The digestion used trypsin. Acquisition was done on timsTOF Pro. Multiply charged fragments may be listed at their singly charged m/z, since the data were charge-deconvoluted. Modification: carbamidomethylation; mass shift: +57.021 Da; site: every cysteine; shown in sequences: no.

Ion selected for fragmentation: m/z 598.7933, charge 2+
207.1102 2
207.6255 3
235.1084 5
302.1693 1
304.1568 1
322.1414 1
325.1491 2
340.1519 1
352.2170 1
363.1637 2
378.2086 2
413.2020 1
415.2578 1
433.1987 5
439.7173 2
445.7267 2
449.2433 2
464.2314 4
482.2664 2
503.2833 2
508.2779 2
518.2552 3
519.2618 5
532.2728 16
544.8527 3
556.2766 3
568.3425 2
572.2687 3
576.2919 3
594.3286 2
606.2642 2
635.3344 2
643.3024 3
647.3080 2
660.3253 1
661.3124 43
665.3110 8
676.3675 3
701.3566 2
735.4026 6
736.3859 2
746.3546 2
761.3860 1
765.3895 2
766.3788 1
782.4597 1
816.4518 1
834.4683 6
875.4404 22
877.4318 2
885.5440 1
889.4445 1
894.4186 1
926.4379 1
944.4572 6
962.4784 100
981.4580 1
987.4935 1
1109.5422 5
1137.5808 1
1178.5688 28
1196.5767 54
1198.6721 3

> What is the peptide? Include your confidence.
SFSK(+86.04)EVEER, probability 90%

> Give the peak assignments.
y2 +ER at 304.1568, y3 +E at 433.1987, y4 +V at 532.2728, y5 +E at 661.3124, y6 +K(+86.04) at 875.4404, y7 +S at 962.4784, y8 +F at 1109.5422, b2 +SF at 235.1084, b3 +S at 322.1414, b5 +K(+86.04)E at 665.3110, y5-18 at 643.3024, y7-18 at 944.4572, b4-18 at 518.2552, b5-18 at 647.3080, a2 at 207.1102, precursor at 1196.5767, int(SK(+86.04)) at 302.1693

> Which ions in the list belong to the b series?
b2, b3 and b5.

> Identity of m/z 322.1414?
The signal at m/z 322.1414 corresponds to b3, namely the first 3 residues (SFS), charge 1+.

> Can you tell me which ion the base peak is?
What appears at m/z 962.4784 is y7, namely the last 7 residues (SKEVEER), charge 1+.